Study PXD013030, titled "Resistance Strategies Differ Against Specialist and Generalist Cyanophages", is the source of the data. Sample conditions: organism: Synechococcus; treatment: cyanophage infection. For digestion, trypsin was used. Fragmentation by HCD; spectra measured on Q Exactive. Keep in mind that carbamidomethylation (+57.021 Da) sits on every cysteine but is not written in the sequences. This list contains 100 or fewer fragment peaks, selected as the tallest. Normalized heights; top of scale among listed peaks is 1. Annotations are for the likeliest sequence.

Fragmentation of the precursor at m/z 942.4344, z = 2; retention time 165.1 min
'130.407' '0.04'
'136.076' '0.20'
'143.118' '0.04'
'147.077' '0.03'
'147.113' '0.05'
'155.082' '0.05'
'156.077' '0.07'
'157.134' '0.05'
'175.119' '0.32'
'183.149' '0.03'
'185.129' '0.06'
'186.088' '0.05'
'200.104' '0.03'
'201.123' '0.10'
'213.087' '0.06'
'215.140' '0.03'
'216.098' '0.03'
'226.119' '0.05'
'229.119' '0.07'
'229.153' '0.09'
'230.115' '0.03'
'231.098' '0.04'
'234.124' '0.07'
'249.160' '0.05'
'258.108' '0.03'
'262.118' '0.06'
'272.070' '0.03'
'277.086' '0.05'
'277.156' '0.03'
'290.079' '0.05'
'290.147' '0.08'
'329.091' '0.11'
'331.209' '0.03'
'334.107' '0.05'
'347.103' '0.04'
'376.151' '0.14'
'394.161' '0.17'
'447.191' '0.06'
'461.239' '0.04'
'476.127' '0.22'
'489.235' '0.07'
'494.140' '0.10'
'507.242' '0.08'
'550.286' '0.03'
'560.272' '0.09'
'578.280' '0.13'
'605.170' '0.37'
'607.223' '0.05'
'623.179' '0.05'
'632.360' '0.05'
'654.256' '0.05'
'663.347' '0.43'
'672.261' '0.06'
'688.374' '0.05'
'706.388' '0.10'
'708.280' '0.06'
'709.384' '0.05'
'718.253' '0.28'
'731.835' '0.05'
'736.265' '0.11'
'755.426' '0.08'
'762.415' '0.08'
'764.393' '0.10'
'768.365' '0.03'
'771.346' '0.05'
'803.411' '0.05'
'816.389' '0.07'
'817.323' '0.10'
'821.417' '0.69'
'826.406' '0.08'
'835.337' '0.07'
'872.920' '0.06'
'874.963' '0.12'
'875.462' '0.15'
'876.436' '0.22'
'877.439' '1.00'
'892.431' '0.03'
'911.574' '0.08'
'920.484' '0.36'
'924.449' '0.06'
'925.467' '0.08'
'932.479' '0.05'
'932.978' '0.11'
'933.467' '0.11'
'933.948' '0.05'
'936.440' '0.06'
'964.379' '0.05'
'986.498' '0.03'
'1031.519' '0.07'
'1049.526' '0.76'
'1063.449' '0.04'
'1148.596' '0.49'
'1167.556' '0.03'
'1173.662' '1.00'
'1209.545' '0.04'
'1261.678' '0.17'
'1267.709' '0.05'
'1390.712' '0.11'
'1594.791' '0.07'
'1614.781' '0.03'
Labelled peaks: [(136.076, "immonium Y"), (175.119, "y1"), (201.123, "int VE-28"), (229.119, "int VE"), (249.160, "int YL-28"), (272.070, "b2-18"), (277.086, "int M[+15.9949]E"), (277.156, "int YL"), (290.079, "b2"), (290.147, "y2"), (329.091, "b3-18"), (334.107, "int GM[+15.9949]E"), (347.103, "b3"), (447.191, "int GM[+15.9949]EL"), (476.127, "b4-18"), (489.235, "int M[+15.9949]ELV"), (494.140, "b4"), (605.170, "b5-18"), (623.179, "b5"), (663.347, "y5"), (718.253, "b6-18"), (736.265, "b6"), (764.393, "y6"), (803.411, "y7-18"), (817.323, "b7-18"), (821.417, "y7"), (835.337, "b7"), (920.484, "y8"), (964.379, "b8"), (1031.519, "y9-18"), (1049.526, "y9"), (1063.449, "b9"), (1148.596, "y10"), (1261.678, "y11"), (1390.712, "y12"), (1594.791, "y14")]
Top candidate: ECGM[+15.9949]ELVEVGTPYLDR
Estimated probability: 99%
Mods: oxidation on M4
Elemental formula: C79H126N20O29S2
Precursor error: +5.4 ppm
Share of listed intensity explained: 50%
Backbone bonds with an ion: 12 of 15
Measured neutral mass: 1882.854 Da